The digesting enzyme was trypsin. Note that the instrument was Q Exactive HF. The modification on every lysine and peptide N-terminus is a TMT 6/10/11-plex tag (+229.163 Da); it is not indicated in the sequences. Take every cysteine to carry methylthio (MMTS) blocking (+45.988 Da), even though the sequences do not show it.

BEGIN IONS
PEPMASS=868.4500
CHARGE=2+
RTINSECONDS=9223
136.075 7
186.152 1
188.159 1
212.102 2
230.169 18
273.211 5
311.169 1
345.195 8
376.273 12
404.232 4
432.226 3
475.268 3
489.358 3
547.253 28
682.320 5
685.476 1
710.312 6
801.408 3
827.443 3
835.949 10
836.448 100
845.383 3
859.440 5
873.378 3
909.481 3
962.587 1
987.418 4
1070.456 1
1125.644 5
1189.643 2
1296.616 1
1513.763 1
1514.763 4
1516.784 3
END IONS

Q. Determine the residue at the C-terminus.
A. It is lysine (K).

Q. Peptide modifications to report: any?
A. Yes (oxidation on M7).

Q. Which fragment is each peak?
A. 376.273 y1, 489.358 y2, 1189.643 y7, 345.195 b1, 432.226 b2, 547.253 b3, 710.312 b4, 873.378 b5, 987.418 b6, 685.476 y4-CH4SO, 962.587 y6-CH4SO, 1125.644 y7-CH4SO, 1070.456 b7-CH4SO, 1296.616 b9-CH4SO, 404.232 a2, 682.320 a4, 845.383 a5, 836.448 p-CH4SO(2+), 859.440 p-H2O(2+), 136.075 imm(Y), 230.169 whole tag

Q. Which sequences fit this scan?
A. DSDYYNM[Oxidation]LLK
Est. probability: 0.99

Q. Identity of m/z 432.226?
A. The peak at m/z 432.226 is b2: the first 2 residues (DS), charge 1+.

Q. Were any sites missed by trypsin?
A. No, none.